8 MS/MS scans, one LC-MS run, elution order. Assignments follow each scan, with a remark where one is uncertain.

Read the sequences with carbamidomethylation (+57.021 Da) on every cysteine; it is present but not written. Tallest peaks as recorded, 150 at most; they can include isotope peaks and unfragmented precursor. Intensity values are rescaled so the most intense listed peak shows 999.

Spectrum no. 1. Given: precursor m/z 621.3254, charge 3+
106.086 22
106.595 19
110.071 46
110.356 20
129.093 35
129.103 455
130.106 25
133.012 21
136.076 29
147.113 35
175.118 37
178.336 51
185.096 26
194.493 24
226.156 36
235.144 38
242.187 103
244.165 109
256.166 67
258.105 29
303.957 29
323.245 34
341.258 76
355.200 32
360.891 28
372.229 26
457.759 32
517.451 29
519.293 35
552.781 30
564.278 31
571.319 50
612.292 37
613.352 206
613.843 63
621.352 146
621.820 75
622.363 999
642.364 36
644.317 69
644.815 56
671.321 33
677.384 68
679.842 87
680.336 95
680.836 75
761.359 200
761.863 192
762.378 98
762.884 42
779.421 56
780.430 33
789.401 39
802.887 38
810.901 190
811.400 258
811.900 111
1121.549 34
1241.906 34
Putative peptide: LKVYAGAEHNHAAQQPK, probability 99%
PTMs: none | Formula: C82H128N26O24 | Error: -2.7 ppm | Matched intensity: 49% | Observed mass: 1860.954 Da
Fragment annotation:
mz,ion
110.071,Imm-H
129.103,y1-H2O
130.106,y1-H2O iso1
136.076,Imm-Y
147.113,y1
226.156,y2-H2O
242.187,b2
244.165,y2
323.245,b3-H2O
341.258,b3
355.200,y3-NH3
372.229,y3
571.319,y5
642.364,y6
644.317,y12++
644.815,y12++ iso1
671.321,y13-NH3++
679.842,y13++
761.359,y14++
761.863,y14++ iso1
762.378,y7-NH3
779.421,y7
780.430,y7 iso1
810.901,y15++
811.400,y15++ iso1
811.900,y15++ iso2

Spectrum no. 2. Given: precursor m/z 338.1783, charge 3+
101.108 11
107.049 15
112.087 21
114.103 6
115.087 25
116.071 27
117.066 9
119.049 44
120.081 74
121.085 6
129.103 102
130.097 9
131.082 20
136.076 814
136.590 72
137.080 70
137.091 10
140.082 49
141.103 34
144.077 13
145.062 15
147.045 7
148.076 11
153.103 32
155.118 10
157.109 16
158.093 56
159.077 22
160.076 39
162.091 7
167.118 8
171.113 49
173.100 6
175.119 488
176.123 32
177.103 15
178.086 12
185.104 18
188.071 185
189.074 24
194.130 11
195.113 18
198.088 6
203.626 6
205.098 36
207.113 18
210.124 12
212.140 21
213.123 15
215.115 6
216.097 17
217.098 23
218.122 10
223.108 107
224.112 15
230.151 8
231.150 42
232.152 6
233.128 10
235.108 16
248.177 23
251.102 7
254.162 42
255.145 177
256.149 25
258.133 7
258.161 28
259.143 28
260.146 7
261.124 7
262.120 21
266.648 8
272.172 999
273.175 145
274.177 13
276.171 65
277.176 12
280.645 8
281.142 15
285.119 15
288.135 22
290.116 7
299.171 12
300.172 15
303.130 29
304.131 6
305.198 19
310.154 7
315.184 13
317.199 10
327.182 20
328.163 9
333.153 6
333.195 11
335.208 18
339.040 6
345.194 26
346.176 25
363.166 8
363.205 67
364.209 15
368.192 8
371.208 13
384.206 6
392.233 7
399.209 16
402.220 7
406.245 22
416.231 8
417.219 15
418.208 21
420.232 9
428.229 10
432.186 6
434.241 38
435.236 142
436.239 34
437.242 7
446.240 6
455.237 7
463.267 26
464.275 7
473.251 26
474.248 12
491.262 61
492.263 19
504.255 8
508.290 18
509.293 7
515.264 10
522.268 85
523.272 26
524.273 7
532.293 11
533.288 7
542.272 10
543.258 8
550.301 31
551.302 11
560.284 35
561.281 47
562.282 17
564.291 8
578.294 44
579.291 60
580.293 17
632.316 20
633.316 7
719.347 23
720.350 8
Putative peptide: FGKTM(+15.99)VSAR, probability 70%; alternatively something unlisted, probability 30%
Observed mass: 1011.513 Da
Fragment annotation:
mz,ion
101.108,Imm-K
112.087,Imm-R-NH3
120.081,Imm-F
121.085,Imm-F iso1
157.109,y1-H2O
158.093,y1-NH3
175.119,y1
176.123,y1 iso1
177.103,a2
205.098,b2
281.142,y5-H2O++
305.198,a3
315.184,b3-H2O
333.195,b3
406.245,a4
416.231,b4-H2O
434.241,b4
561.281,y5-H2O
562.282,y5-H2O iso1
579.291,y5
580.293,y5 iso1

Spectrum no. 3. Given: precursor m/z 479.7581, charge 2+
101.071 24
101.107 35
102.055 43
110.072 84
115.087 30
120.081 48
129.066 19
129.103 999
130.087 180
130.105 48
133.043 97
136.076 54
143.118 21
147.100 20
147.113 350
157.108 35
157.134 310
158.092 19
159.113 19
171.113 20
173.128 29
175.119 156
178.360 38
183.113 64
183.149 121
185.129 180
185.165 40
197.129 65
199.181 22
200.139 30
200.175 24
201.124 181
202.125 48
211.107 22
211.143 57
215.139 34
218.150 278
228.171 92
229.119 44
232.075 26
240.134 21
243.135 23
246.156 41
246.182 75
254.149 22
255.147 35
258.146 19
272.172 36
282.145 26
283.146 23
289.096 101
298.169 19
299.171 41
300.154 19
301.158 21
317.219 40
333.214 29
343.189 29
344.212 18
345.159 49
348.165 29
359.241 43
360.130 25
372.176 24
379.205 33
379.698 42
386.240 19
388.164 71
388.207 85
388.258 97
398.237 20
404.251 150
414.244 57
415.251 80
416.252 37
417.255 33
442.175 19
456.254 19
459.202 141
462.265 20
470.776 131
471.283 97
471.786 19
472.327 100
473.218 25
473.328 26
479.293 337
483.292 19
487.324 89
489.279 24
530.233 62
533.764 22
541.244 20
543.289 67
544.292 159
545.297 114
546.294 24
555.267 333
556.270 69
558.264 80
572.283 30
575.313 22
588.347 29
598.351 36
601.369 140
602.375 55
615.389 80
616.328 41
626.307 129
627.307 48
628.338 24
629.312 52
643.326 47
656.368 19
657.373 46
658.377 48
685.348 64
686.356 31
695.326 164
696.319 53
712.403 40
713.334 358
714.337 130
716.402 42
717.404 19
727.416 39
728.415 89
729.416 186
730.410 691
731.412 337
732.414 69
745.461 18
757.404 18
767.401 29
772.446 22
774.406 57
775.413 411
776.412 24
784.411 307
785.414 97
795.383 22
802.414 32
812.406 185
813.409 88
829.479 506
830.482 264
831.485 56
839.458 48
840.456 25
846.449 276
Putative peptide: RWPDASVK, probability 99%
PTMs: none | Formula: C43H67N13O12 | Error: -1.6 ppm | Matched intensity: 32% | Observed mass: 957.502 Da
Fragment annotation:
mz,ion
101.107,Imm-K
129.103,y1-H2O
130.087,y1-NH3
130.105,y1-H2O iso1
147.113,y1
228.171,y2-H2O
240.134,internal-ASV-H2O
246.182,y2
258.146,internal-ASV
300.154,y6-NH3++
333.214,y3
343.189,b2
348.165,b6-H2O++
386.240,y4-H2O
404.251,y4
555.267,b4
556.270,b4 iso1
616.328,y6
626.307,b5
627.307,b5 iso1
685.348,a6
686.356,a6 iso1
695.326,b6-H2O
696.319,b6-NH3
713.334,b6
714.337,b6 iso1
784.411,a7
785.414,a7 iso1
795.383,b7-NH3
802.414,y7
812.406,b7
813.409,b7 iso1

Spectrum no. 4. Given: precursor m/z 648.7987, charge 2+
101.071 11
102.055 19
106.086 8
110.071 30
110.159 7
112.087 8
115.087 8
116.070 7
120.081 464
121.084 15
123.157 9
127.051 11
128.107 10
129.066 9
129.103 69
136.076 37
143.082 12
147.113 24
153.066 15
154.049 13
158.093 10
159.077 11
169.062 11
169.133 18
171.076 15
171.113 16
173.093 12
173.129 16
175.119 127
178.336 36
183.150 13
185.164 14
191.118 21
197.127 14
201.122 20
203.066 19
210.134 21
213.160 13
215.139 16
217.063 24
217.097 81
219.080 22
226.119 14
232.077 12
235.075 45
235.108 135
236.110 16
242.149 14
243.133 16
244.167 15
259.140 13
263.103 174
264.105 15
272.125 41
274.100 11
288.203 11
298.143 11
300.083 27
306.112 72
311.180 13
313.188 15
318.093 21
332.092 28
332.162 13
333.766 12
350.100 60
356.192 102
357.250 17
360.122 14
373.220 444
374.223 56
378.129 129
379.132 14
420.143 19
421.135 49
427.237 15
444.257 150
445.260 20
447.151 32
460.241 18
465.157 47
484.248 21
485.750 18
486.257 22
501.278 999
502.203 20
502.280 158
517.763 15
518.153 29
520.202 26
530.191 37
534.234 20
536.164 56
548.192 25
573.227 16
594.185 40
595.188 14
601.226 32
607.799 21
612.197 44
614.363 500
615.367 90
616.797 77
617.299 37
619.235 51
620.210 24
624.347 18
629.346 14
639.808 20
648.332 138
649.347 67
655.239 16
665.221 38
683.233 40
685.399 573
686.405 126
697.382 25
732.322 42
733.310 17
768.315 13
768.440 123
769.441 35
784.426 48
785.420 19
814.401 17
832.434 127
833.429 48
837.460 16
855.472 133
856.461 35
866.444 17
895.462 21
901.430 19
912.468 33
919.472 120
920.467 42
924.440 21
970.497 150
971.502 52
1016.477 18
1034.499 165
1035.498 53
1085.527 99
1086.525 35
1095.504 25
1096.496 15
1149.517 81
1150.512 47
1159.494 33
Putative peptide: FDDSM(+15.99)ALGAPTR, probability 99%
PTMs: oxidation on M5 | Formula: C54H85N15O20S | Error: +1.0 ppm | Matched intensity: 77% | Observed mass: 1295.583 Da
Fragment annotation:
mz,ion
101.071,internal-GA-CO
112.087,Imm-R-NH3
120.081,Imm-F
121.084,Imm-F iso1
129.066,internal-GA
158.093,y1-NH3
171.113,internal-LG
175.119,y1
203.066,internal-DS
217.063,internal-SM(+15.99)-H2O
219.080,internal-M(+15.99)A
226.119,internal-GAP
235.075,internal-SM(+15.99)
235.108,a2
236.110,a2 iso1
242.149,internal-ALG
259.140,y2-NH3
263.103,b2
264.105,b2 iso1
300.083,internal-DDS-H2O
306.112,internal-SM(+15.99)A
313.188,internal-ALGA
318.093,internal-DDS
332.092,internal-DSM(+15.99)-H2O
332.162,internal-M(+15.99)AL
350.100,internal-DSM(+15.99)
356.192,y3-NH3
360.122,b3-H2O
373.220,y3
374.223,y3 iso1
378.129,b3
379.132,b3 iso1
444.257,y4
445.260,y4 iso1
447.151,b4-H2O
460.241,y9++
465.157,b4
484.248,y5-NH3
501.278,y5
502.280,y5 iso1
594.185,b5-H2O
595.188,b5-H2O iso1
612.197,b5
614.363,y6
615.367,y6 iso1
616.797,prec-CH4SO++
617.299,prec-CH4SO++ iso1
619.235,b6-CH4SO
655.239,a6
665.221,b6-H2O
683.233,b6
685.399,y7
686.405,y7 iso1
732.322,b7-CH4SO
768.440,y8-CH4SO
769.441,y8-CH4SO iso1
832.434,y8
855.472,y9-CH4SO
919.472,y9
970.497,y10-CH4SO
971.502,y10-CH4SO iso1
1016.477,y10-H2O
1034.499,y10
1035.498,y10 iso1
1085.527,y11-CH4SO
1086.525,y11-CH4SO iso1
1149.517,y11
1150.512,y11 iso1

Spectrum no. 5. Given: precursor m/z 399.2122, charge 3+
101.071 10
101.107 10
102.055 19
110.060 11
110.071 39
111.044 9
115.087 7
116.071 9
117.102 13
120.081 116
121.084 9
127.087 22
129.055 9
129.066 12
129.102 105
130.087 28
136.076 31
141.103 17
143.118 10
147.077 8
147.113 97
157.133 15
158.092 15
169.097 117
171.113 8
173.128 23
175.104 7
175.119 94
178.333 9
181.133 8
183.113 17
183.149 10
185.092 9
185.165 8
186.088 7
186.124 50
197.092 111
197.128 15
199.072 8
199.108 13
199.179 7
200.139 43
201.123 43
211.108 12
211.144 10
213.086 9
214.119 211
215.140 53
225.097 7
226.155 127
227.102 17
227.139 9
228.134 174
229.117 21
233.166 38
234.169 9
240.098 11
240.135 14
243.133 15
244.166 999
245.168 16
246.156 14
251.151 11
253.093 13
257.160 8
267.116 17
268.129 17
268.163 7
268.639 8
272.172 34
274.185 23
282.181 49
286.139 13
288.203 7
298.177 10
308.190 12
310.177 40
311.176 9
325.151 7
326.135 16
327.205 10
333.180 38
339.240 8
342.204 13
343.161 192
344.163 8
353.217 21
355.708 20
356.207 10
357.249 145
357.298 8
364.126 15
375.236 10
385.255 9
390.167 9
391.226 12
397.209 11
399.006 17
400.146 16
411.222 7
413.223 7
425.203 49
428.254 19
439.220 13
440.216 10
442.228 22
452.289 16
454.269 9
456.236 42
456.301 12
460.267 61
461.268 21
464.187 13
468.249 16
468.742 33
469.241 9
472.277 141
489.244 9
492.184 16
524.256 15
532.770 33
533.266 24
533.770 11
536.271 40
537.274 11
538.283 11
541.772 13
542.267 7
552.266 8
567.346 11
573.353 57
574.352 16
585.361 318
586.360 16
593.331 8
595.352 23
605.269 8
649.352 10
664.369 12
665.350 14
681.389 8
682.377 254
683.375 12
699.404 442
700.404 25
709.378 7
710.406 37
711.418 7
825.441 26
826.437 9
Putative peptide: IEQDHLWVR, probability 90%
PTMs: none | Formula: C54H82N16O15 | Error: +0.2 ppm | Matched intensity: 12% | Observed mass: 1194.615 Da
Fragment annotation:
mz,ion
101.071,Imm-Q
102.055,Imm-E
110.071,Imm-H
158.092,y1-NH3
175.119,y1
215.140,a2
243.133,b2
257.160,y2-NH3
274.185,y2
355.708,y5++
356.207,y5++ iso1
413.223,y6++
460.267,y3
461.268,y3 iso1
468.249,y7-H2O++
468.742,y7-NH3++
469.241,y7-NH3++ iso1
532.770,y8-H2O++
533.266,y8-H2O++ iso1
533.770,y8-H2O++ iso2
541.772,y8++
573.353,y4
574.352,y4 iso1
605.269,b5-H2O
710.406,y5
825.441,y6
Looks chimeric with: VNLDIPK (2+), giving y1 147.113, b2 214.119, y2 244.166, b3 327.205, y3 357.249, b4 442.228, y4 472.277, y5 585.361, y6 699.404

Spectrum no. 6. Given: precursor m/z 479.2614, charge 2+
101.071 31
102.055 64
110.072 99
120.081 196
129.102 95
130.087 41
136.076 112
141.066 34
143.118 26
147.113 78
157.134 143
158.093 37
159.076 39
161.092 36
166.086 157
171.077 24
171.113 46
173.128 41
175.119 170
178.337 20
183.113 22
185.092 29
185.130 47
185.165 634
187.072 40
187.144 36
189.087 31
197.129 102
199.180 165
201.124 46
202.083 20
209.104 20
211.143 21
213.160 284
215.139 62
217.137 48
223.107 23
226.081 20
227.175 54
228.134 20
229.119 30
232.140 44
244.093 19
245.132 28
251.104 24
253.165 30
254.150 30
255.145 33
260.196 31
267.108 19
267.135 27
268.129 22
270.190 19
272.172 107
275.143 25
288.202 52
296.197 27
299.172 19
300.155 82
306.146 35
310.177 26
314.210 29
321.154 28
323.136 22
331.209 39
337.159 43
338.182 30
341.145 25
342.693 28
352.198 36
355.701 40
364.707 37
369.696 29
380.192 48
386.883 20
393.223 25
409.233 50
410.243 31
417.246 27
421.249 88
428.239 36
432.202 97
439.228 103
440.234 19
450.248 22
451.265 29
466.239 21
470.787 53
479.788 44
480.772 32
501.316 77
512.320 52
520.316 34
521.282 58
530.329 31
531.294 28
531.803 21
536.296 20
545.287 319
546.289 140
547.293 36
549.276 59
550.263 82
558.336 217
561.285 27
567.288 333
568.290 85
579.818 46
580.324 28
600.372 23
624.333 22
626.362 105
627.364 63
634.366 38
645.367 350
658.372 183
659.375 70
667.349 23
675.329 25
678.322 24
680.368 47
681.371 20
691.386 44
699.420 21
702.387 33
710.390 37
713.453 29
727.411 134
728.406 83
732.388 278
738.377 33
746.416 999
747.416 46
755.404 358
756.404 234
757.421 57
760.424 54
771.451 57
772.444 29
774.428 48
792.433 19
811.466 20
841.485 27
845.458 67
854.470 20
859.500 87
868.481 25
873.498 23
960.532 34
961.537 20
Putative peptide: ADLLICPR, probability 90%
PTMs: only the fixed ones | Formula: C41H72N12O12S | Error: -3.2 ppm | Matched intensity: 13% | Observed mass: 956.508 Da
Fragment annotation:
mz,ion
158.093,y1-NH3
159.076,a2
175.119,y1
187.072,b2
255.145,y2-NH3
272.172,y2
300.155,b3
432.202,y3
545.287,y4
546.289,y4 iso1
547.293,y4 iso2
658.372,y5
659.375,y5 iso1
771.451,y6

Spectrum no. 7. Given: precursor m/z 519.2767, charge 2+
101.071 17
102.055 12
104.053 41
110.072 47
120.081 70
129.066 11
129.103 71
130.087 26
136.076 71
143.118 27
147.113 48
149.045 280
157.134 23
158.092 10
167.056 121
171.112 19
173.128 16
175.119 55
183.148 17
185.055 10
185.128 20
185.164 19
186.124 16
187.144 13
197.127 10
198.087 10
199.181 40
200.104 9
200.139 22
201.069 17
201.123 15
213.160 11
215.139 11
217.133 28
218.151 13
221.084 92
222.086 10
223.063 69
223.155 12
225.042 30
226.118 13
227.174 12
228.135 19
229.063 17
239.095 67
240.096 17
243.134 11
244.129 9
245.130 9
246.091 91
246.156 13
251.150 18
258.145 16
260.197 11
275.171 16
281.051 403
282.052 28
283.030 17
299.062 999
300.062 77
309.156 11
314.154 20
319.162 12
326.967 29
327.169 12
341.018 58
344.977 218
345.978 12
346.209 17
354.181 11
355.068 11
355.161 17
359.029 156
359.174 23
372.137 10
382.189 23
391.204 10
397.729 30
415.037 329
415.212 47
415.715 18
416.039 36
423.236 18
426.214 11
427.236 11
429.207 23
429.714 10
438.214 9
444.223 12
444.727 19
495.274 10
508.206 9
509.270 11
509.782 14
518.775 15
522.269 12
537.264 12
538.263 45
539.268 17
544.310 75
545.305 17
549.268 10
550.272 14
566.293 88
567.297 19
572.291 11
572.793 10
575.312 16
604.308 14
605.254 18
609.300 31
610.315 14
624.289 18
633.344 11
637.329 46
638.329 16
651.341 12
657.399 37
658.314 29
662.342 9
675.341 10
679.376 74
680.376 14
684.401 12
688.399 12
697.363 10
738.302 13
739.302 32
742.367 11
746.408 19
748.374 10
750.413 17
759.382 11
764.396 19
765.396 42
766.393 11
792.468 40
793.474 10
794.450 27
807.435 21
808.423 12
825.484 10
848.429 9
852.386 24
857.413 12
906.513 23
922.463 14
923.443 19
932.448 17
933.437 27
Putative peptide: MNILGYAQK, probability 90%
PTMs: none | Formula: C46H76N12O13S | Error: +1.2 ppm | Matched intensity: 13% | Observed mass: 1036.539 Da
Fragment annotation:
mz,ion
101.071,Imm-Q
104.053,Imm-M
129.103,y1-H2O
130.087,y1-NH3
136.076,Imm-Y
147.113,y1
229.063,b2-NH3
246.091,b2
258.145,y2-NH3
275.171,y2
346.209,y3
359.174,b3
509.270,y4
549.268,y5-NH3
566.293,y5
567.297,y5 iso1
679.376,y6
680.376,y6 iso1
792.468,y7
793.474,y7 iso1
906.513,y8
Looks chimeric with: NDGLVDFTR (2+), giving y1 175.119, y3 423.236, y4 538.263, y5 637.329, y6 750.413, y7 807.435, y8 922.463

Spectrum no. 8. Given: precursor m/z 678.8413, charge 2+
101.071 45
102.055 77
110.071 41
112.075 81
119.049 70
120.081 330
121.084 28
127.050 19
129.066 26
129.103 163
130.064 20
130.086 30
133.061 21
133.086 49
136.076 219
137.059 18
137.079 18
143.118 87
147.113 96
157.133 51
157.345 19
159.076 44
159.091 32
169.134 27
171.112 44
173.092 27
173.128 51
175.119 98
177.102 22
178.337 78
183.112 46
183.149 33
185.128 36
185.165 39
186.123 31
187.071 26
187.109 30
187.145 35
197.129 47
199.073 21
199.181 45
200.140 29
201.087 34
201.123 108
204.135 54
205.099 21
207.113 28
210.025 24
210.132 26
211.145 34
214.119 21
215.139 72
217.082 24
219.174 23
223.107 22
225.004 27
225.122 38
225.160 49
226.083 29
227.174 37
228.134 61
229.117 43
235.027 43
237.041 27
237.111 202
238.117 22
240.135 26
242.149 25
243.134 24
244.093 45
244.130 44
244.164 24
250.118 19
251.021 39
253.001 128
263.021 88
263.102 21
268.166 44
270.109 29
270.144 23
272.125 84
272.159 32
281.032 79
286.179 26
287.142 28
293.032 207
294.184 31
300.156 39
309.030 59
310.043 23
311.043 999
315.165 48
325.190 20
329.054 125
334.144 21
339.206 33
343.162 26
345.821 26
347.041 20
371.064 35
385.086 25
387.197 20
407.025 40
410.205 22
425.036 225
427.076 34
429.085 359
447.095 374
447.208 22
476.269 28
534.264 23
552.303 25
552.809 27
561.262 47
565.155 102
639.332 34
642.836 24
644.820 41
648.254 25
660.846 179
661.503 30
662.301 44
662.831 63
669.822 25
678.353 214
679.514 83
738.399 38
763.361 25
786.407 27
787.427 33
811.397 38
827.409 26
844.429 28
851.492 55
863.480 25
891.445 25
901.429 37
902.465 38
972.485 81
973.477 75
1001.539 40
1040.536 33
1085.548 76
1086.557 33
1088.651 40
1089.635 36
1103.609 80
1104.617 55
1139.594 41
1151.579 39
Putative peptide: DGVIADFYVTEK, probability 90%
PTMs: none | Formula: C62H93N13O21 | Error: +5.3 ppm | Matched intensity: 16% | Observed mass: 1355.668 Da
Fragment annotation:
mz,ion
102.055,Imm-E
120.081,Imm-F
121.084,Imm-F iso1
129.103,y1-H2O
130.086,y1-NH3
136.076,Imm-Y
137.079,Imm-Y iso1
147.113,y1
244.130,a3
272.125,b3
476.269,y4
534.264,y9-H2O++
639.332,y5
669.822,prec-H2O++
786.407,y6
901.429,y7
972.485,y8
1085.548,y9
1086.557,y9 iso1

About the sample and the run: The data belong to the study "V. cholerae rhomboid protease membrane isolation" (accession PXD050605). The sample comes from Vibrio cholerae O1 biovar El Tor str. N16961. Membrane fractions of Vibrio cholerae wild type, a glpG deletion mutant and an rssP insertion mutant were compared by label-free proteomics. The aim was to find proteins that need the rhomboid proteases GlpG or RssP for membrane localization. Cells lysed by French Press, membranes pelleted by ultracentrifugation, SDS-PAGE gel cut into 10 bands, in-gel trypsin digestion, nanoLC-MS/MS on Orbitrap Fusion Lumos, data-dependent acquisition. Experimental condition: strain: N16961; material: membrane fraction; fraction: gel band 10. Digested with trypsin. These spectra were measured on Orbitrap Fusion Lumos.